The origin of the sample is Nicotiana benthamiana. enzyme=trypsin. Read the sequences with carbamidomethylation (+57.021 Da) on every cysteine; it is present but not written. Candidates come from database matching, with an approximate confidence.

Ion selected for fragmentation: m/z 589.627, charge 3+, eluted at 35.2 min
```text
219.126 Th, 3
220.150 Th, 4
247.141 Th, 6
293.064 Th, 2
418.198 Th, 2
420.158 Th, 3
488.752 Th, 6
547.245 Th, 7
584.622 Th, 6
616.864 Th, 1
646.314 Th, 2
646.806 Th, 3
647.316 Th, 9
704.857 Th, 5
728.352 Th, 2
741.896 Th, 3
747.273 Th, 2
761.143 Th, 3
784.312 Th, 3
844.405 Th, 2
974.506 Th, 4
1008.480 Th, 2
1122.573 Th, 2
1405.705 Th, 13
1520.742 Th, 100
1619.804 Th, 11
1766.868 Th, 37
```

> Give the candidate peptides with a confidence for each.
1. FVDLLRDDFVEQDR (very high, 99%)

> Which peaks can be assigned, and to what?
247.141 b2
418.198 y3
547.245 y4
646.314 y5
646.806 y10++
974.506 b8
1405.705 y11
1520.742 y12
1619.804 y13
1766.868 parent

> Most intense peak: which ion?
The annotation at m/z 1520.742 is y12, which stands for the last 12 residues (DLLRDDFVEQDR), charge 1+.

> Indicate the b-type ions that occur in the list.
b2 and b8.